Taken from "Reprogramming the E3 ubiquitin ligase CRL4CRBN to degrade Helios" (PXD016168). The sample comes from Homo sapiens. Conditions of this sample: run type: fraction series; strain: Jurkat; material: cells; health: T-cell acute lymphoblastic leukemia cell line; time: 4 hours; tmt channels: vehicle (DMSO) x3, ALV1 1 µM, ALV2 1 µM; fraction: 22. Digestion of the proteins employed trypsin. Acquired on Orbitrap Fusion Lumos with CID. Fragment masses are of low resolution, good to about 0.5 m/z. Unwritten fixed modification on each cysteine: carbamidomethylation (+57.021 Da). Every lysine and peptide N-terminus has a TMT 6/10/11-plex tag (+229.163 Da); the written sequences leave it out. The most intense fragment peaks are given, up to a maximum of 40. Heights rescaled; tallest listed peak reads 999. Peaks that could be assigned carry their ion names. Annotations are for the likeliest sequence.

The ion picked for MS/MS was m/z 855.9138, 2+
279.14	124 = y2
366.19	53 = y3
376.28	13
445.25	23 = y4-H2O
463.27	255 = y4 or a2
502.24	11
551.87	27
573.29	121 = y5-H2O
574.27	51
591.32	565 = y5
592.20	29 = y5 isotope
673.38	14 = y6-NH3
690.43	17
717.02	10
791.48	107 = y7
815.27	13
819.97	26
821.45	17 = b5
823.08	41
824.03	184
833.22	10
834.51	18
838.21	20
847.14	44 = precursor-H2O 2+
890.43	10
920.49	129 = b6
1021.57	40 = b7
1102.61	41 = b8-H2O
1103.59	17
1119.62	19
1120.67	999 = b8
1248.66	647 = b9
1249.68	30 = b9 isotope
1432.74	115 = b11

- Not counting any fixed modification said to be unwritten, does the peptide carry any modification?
  None to report.

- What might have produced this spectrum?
  CTNSEVTVQPSPY 99%

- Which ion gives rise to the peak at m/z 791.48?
  At m/z 791.48: y7, corresponding to the last 7 residues (TVQPSPY), charge 1+.

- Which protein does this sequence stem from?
  Translation initiation factor eIF2 assembly protein (CDC123, O75794), residues 289 to 301.